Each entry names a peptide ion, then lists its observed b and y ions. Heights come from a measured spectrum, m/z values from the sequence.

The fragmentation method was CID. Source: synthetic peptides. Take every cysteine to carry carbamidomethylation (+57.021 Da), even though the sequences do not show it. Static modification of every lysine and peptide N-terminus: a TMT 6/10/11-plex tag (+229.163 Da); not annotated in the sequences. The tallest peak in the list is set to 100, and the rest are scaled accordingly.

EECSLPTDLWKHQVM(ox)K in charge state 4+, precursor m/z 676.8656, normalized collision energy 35
[619.687,100] (y(11)^3)
[929.026,100] (y(11)^2)
[848.402,96] (b(5))
[515.311,61] (y(8)^3)
[695.028,61] (b(13)^3)
[622.380,52] (y(3))
[657.381,52] (y(12)^3)
[728.050,52] (b(14)^3)
[909.479,52] (b(11)^2)
[735.318,48] (b(4))
[652.341,30] (b(12)^3)
[715.921,30] (y(7)^2)
[978.008,30] (b(12)^2)
[1161.530,26] (b(8))
[829.976,22] (y(9)^2)
[523.311,17] (y(2))
[772.463,17] (y(8)^2)
[880.500,17] (y(10)^2)
[376.276,13] (y(1))
[488.255,13] (b(2))
[648.286,13] (b(3))
[686.392,13] (y(13)^3)
[739.736,13] (y(14)^3)
[750.438,13] (y(4))
[887.497,13] (y(5))
[359.213,9] (b(1))
[415.590,9] (y(6)^3)
[477.616,9] (y(7)^3)
[777.062,9] (b(15)^3)
[782.750,9] (y(15)^3)
[296.504,4] (y(5)^3)
[444.252,4] (y(5)^2)
[553.653,4] (y(9)^3)
[1274.614,4] (b(9))

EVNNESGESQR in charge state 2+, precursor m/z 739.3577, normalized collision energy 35
[663.306,100] (y(6))
[1088.506,75] (b(8))
[815.410,68] (b(5))
[359.213,54] (b(1))
[390.210,53] (y(3))
[1020.434,43] (y(9))
[1119.503,42] (y(10))
[686.367,33] (b(4))
[458.281,31] (b(2))
[902.442,29] (b(6))
[1175.538,24] (b(9))
[1303.596,23] (b(10))
[572.324,17] (b(3))
[959.463,16] (b(7))
[576.274,15] (y(5))
[906.391,11] (y(8))
[792.348,6] (y(7))
[332.156,3] (y(6)^2)
[560.255,2] (y(10)^2)
[288.640,1] (y(5)^2)
[519.252,1] (y(4))

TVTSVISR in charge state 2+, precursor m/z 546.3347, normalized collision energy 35
[717.434,100] (b(5))
[830.518,74] (b(6))
[761.452,54] (y(7))
[917.551,41] (b(7))
[662.383,36] (y(6))
[531.334,35] (b(3))
[618.366,33] (b(4))
[331.218,23] (b(1))
[175.119,19] (y(1))
[430.286,18] (b(2))
[375.235,11] (y(3))
[561.336,11] (y(5))
[474.303,10] (y(4))
[262.151,4] (y(2))

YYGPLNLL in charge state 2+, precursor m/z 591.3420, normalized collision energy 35
[937.498,100] (b(6))
[569.366,62] (y(5))
[823.455,38] (b(5))
[556.297,23] (b(2))
[245.186,15] (y(2))
[393.234,15] (b(1))
[613.318,15] (b(3))
[359.229,8] (y(3))
[626.387,8] (y(6))
[789.451,8] (y(7))